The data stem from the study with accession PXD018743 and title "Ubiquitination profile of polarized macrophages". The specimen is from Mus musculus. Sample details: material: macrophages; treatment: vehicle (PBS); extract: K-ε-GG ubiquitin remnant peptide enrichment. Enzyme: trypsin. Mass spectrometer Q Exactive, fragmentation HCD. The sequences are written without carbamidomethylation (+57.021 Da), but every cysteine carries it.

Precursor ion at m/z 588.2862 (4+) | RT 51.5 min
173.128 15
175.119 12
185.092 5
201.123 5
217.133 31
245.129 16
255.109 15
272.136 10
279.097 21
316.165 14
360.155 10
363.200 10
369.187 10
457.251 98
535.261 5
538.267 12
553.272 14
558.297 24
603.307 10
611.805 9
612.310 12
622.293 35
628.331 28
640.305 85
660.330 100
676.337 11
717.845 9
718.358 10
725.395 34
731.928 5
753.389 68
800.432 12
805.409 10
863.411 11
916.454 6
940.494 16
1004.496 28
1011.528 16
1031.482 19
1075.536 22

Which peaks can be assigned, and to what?
175.12 = y1, 457.25 = y4, 558.30 = y5, 800.43 = y6, 1004.50 = y8, 1075.54 = y9, 538.27 = y9++, 611.81 = y10++, 660.33 = y11++, 717.85 = y12++, 272.14 = b2, 369.19 = b3, 553.27 = b5, 640.31 = b6, 753.39 = b7, 916.45 = b8, 1031.48 = b9, 940.49 = y8-CH4SO, 1011.53 = y9-CH4SO, 628.33 = y11-CH4SO++, 255.11 = b2-NH3, 535.26 = b5-H2O, 622.29 = b6-H2O, 612.31 = a6, 725.40 = a7, 173.13 = internal SI-CO, 185.09 = internal PS, 201.12 = internal SI, 217.13 = internal PF-CO, 245.13 = internal PF, 279.10 = internal YD, 316.17 = internal PFA, 360.16 = internal DPF

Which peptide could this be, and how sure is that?
DRPPSSIYDPFAGM(+15.99)K(+114.04)TPGQR
Est. probability: 99%

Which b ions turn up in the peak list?
b2, b3, b5, b6, b7, b8 and b9.

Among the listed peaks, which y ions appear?
y1, y4, y5, y6, y8, y9, y10, y11 and y12.

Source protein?
Phosphoinositide 3-kinase adapter protein 1 (Pik3ap1, Q9EQ32), residues 587 to 606.